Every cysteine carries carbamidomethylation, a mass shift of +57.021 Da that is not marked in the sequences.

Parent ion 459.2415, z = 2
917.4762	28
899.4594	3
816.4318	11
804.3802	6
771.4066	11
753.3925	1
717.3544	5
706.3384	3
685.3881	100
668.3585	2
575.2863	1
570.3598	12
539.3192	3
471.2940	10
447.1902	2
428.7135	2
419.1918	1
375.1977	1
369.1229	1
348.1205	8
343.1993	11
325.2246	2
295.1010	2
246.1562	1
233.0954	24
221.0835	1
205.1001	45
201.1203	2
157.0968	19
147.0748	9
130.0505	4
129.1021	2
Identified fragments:
147.0748 y1
343.1993 y3
471.2940 y4
570.3598 y5
685.3881 y6
816.4318 y7
233.0954 b2
348.1205 b3
447.1902 b4
575.2863 b5
771.4066 b7
130.0505 y1-NH3
668.3585 y6-NH3
753.3925 b7-H2O
205.1001 a2
917.4762 parent
325.2246 int VKP
Rank 1: TMDVKPVQ
Confidence: 99%
Other possibilities: n/a
Elemental formula: C39H68N10O13S
Calculated mass: 916.4688 Da
Error: -0.4 ppm
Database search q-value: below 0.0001
Observed mass: 916.468 Da

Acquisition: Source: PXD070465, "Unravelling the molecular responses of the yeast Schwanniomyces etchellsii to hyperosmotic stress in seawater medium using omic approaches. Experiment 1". Recorded for this sample: organism: Schwanniomyces etchellsii; strain: CECT 11406; material: yeast cells. Proteins were cut into peptides with trypsin. These spectra were measured on TripleTOF 6600+.